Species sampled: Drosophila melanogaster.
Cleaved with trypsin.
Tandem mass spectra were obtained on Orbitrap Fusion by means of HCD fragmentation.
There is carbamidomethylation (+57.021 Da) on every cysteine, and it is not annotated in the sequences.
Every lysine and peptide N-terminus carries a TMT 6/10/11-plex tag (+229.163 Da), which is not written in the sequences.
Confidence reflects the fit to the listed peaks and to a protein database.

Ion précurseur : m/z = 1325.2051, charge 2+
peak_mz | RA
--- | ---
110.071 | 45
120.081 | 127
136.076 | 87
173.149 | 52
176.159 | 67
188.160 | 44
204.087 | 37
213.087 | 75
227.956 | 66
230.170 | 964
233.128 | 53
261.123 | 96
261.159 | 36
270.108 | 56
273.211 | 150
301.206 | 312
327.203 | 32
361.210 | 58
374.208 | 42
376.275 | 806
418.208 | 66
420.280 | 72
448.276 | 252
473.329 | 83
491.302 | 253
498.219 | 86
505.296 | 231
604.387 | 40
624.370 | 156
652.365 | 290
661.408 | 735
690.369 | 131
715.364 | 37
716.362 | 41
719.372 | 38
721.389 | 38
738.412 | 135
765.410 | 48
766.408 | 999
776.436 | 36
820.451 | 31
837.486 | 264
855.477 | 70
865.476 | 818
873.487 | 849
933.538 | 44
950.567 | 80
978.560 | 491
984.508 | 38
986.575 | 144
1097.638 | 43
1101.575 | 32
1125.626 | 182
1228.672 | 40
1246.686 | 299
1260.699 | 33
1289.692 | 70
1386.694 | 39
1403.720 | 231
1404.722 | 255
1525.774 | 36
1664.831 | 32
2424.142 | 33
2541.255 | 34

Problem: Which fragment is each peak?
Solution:
ion	m/z
y1+	376.275
y2+	491.302
y3+	604.387
y4+	661.408
y5+	776.436
y6+	873.487
y7+	986.575
y9+	1246.686
y17++	1101.575
b1+	301.206
b2+	448.276
b3+	505.296
b4+	652.365
b5+	766.408
b6+	865.476
b7+	978.560
b8+	1125.626
b10+	1403.720
y6-H2O+	855.477
y9-H2O+	1228.672
b10-NH3+	1386.694
a1+	273.211
a2+	420.280
a4+	624.370
a5+	738.412
a6+	837.486
a7+	950.567
a8+	1097.638
int(DP)	213.087
int(PY-CO)	233.128
int(PY)	261.123
int(IF)	261.159
int(PDG)	270.108
int(NVI)	327.203
int(PYL)	374.208
int(GFNV)	418.208
int(PDGID)	498.219
imm F	120.081
imm Y	136.076
cleaved tag	230.170
b10+ iso1	1404.722

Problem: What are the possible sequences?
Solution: AFGFNVIFYDPYLPDGIDK, probability 0.99

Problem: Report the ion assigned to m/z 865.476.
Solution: The peak at m/z 865.476 comes from b6+, that is, the first 6 residues (AFGFNV), charge 1+.

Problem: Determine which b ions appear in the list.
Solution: b1, b2, b3, b4, b5, b6, b7, b8 and b10.

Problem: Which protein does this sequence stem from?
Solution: C-terminal-binding protein (CtBP, O46036), residues 195 to 213; number of other genes with the same peptide: 1.